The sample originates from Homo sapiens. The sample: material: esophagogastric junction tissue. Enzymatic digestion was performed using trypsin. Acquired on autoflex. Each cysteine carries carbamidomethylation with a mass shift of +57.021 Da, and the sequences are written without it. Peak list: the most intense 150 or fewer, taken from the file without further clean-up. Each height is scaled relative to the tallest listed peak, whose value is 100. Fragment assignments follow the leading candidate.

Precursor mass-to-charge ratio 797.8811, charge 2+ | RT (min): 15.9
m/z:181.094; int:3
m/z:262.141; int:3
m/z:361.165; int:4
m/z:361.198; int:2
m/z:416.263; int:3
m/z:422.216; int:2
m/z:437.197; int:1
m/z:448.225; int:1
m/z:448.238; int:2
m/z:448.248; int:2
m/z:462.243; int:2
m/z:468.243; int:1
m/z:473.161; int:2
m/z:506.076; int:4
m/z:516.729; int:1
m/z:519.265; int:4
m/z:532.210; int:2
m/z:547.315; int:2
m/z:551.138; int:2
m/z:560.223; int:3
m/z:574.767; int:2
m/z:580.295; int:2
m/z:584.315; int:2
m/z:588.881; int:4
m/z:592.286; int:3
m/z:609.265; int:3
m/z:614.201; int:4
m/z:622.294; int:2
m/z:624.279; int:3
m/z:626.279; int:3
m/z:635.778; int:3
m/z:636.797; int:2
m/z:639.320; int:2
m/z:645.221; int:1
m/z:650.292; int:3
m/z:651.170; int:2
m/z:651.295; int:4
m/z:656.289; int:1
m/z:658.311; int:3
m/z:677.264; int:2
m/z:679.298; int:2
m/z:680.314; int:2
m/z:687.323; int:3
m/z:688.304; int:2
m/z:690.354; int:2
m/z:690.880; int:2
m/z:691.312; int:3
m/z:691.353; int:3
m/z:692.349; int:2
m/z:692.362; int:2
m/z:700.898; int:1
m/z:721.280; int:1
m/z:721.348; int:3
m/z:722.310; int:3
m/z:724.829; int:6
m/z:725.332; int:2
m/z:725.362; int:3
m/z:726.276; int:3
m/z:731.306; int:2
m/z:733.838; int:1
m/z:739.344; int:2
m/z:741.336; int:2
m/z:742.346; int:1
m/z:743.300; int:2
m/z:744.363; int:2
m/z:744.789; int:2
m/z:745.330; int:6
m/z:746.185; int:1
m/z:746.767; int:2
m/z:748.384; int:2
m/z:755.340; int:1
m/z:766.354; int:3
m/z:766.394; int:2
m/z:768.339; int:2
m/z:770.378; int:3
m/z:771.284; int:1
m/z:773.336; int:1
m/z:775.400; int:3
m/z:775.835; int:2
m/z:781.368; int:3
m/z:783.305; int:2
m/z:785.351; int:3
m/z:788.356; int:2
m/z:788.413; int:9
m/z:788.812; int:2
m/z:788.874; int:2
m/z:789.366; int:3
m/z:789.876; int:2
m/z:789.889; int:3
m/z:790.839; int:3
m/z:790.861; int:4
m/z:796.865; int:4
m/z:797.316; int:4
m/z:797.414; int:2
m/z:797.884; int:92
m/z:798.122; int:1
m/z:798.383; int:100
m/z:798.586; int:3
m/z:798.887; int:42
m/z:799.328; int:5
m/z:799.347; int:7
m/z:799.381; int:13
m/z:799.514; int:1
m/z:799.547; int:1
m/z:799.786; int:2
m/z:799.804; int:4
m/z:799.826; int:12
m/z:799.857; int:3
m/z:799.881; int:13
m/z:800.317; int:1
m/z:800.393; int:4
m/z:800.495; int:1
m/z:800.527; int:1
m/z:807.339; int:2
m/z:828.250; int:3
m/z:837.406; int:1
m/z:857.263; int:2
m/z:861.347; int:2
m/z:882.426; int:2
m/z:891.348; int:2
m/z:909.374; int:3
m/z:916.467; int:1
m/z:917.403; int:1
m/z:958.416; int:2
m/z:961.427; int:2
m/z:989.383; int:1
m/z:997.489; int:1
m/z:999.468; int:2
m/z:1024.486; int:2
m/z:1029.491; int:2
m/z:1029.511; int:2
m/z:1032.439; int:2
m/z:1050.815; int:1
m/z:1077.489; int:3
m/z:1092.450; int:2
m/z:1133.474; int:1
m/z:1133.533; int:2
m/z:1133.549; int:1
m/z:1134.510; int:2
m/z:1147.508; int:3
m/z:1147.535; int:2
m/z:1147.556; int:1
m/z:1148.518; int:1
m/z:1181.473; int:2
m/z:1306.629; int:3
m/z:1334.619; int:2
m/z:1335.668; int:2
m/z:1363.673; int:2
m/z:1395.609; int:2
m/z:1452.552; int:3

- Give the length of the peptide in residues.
  Peptide length = 16 residues.

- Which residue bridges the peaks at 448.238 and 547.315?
  Gap 99.077: valine (V), residue mass 99.068.

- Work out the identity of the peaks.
  262.141 = y(2) | 448.238 = y(4) | 462.243 = b(5) | 519.265 = b(6) | 547.315 = y(5) | 609.265 = b(13)-NH3²⁺ | 658.311 = b(14)-H2O²⁺ | 679.298 = b(7) | 691.353 = y(7) | 692.362 = y(7) 13C | 724.829 = b(15)²⁺ | 725.332 = b(15)²⁺ 13C | 788.413 = y(8) | 788.874 = precursor-H2O²⁺ | 789.366 = precursor-NH3²⁺ | 797.884 = precursor²⁺ | 798.383 = precursor²⁺ 13C | 798.887 = precursor²⁺ 13C2 | 799.381 = precursor²⁺ 13C3 | 916.467 = y(9) | 961.427 = b(10) | 1133.533 = y(11) | 1147.535 = b(12)

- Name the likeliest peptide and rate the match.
  GPGLHGCQPGSVSVDK
Posterior probability: 0.99

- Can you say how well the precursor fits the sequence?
  The theoretical m/z is 797.8857, which gives an error of -5.8 ppm.

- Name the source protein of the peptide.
  E3 ubiquitin-protein ligase TRIM56 (TRIM56, Q9BRZ2), residues 673 to 688.

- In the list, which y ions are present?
  y2, y4, y5, y7, y8, y9 and y11.

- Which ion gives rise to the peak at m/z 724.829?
  The identity of the m/z 724.829 peak is b(15)²⁺: the first 15 residues (GPGLHGCQPGSVSVD), charge 2+.